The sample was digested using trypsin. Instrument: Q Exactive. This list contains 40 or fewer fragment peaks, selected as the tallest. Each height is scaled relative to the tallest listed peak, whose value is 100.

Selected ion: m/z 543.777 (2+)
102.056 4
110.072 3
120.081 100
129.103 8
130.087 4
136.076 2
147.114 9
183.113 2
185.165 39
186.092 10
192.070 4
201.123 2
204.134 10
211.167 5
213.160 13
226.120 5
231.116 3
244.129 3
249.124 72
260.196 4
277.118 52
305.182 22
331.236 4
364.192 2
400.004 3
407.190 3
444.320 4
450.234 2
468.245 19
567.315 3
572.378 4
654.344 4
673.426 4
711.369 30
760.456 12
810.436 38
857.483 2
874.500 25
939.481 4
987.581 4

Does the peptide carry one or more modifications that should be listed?
Modifications to report: none.

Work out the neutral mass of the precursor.
Take the m/z, subtract 1.00728, multiply what remains by 2, and you get 1085.539 Da.

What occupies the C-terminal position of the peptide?
That is lysine (K).

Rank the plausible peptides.
FEVGSVYTGK
Estimated confidence: 99%
Could also be: none

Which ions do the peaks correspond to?
m/z 120.081: imm(F)
m/z 249.124: a2
m/z 277.118: b2
m/z 810.436: y8
m/z 711.369: y7
m/z 305.182: y3
m/z 468.245: y4
m/z 204.134: y2
m/z 147.114: y1
m/z 129.103: y1-H2O
m/z 226.120: int VGS-H2O
m/z 102.056: imm(E)
m/z 654.344: y6
m/z 130.087: y1-NH3
m/z 939.481: y9
m/z 244.129: int VGS
m/z 567.315: y5
m/z 407.190: int GSVY
m/z 136.076: imm(Y)
m/z 450.234: y4-H2O

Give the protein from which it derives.
General stress protein 13 (yugI, P80870), residues 5 to 14.

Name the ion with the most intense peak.
For m/z 120.081, the assignment is imm(F): the immonium ion of phenylalanine.

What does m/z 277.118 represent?
At m/z 277.118 the ion is b2, which denotes the first 2 residues (FE), charge 1+.